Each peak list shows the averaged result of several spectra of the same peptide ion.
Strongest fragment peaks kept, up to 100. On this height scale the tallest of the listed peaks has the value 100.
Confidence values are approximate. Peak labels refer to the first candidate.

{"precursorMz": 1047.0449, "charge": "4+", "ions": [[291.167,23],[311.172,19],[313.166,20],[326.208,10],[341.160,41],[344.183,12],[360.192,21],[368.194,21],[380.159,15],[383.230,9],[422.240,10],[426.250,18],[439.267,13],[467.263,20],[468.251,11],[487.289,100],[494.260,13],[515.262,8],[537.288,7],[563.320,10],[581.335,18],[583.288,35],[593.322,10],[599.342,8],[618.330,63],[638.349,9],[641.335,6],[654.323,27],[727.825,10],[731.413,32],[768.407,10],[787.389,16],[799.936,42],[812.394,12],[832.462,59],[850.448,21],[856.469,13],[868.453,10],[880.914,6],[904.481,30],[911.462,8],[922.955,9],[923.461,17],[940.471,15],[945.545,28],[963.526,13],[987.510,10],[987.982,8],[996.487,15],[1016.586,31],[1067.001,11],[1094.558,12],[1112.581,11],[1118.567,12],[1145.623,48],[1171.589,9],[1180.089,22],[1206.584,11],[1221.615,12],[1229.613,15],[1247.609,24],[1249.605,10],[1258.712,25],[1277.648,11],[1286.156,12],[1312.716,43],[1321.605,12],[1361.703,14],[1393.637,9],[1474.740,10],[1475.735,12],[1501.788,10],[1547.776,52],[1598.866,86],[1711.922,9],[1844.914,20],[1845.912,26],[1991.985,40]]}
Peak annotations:
y3: 291.167
internal-PGW: 341.160
internal-FP(+15.99)V: 360.192
y5: 487.289
b6-H2O: 581.335
internal-PGWIE: 583.288
b6: 599.342
y6: 618.330
internal-PGWIEA: 654.323
y7: 731.413
y15++: 799.936
y8: 832.462
b18++: 922.955
b18++ isotope: 923.461
y9: 945.545
b19-NH3++: 987.982
b19++: 996.487
y10: 1016.586
y11: 1145.623
y12: 1258.712
b13: 1361.703
b15: 1547.776
y15: 1598.866
b18: 1844.914
b18 isotope: 1845.912
b19: 1991.985
Match: LIDGTVFDSSVARGEPAEFP(+15.99)VNGVIPGWIEALTLMPVGSK
Conf.: more likely than not, 75%
Lower-ranked matches: LIDGTVFDSSVARGEPAEFPVNGVIPGW(+15.99)IEALTLMPVGSK - less likely, 15%
From protein: FKBP-type 22 kDa peptidyl-prolyl cis-trans isomerase (fklB, P0A9L3) | Organism: Escherichia coli

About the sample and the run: The analysed material came from Escherichia coli. The fragmentation method was HCD.